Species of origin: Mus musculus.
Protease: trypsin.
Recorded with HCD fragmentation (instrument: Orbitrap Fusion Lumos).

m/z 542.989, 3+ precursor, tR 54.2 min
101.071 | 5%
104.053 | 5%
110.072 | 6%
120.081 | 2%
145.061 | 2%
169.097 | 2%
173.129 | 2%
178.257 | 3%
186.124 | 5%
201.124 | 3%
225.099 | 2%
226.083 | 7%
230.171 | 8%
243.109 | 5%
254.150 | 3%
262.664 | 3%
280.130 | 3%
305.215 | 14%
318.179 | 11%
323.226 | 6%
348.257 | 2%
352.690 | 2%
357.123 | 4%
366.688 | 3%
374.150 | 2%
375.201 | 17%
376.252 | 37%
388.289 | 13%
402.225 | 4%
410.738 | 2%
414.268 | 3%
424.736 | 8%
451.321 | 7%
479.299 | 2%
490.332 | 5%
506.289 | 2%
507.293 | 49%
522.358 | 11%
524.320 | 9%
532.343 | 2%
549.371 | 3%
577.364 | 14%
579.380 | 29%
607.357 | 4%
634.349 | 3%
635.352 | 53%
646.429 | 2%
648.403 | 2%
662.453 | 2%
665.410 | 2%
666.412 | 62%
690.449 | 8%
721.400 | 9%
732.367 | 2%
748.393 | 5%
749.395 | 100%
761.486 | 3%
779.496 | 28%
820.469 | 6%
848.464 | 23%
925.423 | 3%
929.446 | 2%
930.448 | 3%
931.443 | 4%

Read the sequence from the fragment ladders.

The precursor, m/z 542.989 with charge state 3+, has neutral mass 1625.945 Da.

y ladder (C-terminus first), start = water + proton (19.018):
y2 522.358: +503.340 = a mass that would fit A + K(+304.21)
y3 579.380: +57.022 = G
y4 666.412: +87.032 = S
y5 779.496: +113.084 = L/I
From the final y ion to the whole peptide (MH+): 847.46 = a stretch that the mass alone does not identify

b ladder, read from the N-terminal end, beginning with a proton (1.007):
b1 376.252: +375.245 = A with the terminal +304.21
b2 507.293: +131.041 = M
b3 635.352: +128.059 = Q
b4 749.395: +114.043 = N
b5 848.464: +99.069 = V

Combined: [TMTpro]-AMQNVLSG[503.340 Da]. These steps give only the mass of each gap. L stands for leucine or isoleucine, which have the same mass.

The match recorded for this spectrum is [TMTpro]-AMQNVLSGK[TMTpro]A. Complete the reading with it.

Gap 503.340 -> K[TMTpro]A (503.339)
Total: 1625.942 Da calculated, 1625.945 Da from the precursor.

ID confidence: 99%
Fragment matches:
imm Q	101.071
imm M	104.053
SG internal	145.061
LS-CO internal	173.129
LS internal	201.124
QN internal	243.109
intact tag	305.215
a1	348.257
MQN internal	374.150
b1	376.252
a2	479.299
GK[TMTpro] internal	490.332
b2	507.293
y2	522.358
SGK[TMTpro] internal	577.364
y3	579.380
a3	607.357
b3	635.352
y4-H2O	648.403
y4	666.412
LSGK[TMTpro] internal	690.449
a4	721.400
b4-NH3	732.367
b4	749.395
y5-H2O	761.486
y5	779.496
a5	820.469
b5	848.464